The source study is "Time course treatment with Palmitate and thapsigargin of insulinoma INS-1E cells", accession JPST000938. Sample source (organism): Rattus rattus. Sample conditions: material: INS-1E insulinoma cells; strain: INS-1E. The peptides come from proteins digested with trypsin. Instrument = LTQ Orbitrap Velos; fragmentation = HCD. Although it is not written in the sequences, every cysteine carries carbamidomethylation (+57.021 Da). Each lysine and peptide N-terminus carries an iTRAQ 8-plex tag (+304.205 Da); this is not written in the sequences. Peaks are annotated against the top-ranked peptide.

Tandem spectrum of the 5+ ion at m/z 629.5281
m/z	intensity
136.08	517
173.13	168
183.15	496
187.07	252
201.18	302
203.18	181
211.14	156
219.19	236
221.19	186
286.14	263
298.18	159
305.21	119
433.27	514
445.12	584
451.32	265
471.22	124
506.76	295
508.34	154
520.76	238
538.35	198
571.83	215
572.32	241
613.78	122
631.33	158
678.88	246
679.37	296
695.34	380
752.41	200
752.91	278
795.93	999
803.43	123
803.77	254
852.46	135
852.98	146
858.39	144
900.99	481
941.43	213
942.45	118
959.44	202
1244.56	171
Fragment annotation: y1 (451.32); y2 (538.35); y7 2+ (571.83); y9 2+ (678.88); y10 2+ (752.41); y11 2+ (795.93); y12 2+ (852.46); y13 2+ (900.99); b1 (433.27); b3 (695.34); b4 (858.39); b5 (959.44); b8 (1244.56); b3-CH4SO (631.33); b5-H2O (941.43); int(PI-CO) (183.15); int(GE) (187.07); int(PI) (211.14); int(VGE) (286.14); int(PIS) (298.18); immonium Y (136.08); whole tag (305.21); y7 2+ 13C (572.32); y9 2+ 13C (679.37); y10 2+ 13C (752.91); b5-H2O 13C (942.45)
ID: QM(+15.99)DYTVGEVPISFVDRVYGESK (confidence 0.99)
Modified residues: oxidation on M2
Elemental formula: C126[13C]14H219N33[15N]2O44S
Matched intensity: 70%
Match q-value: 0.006
Neutral mass: 3142.604 Da
Residues whose order the peaks leave open: M2-D3, V6-E8, V14-D15, R16-E20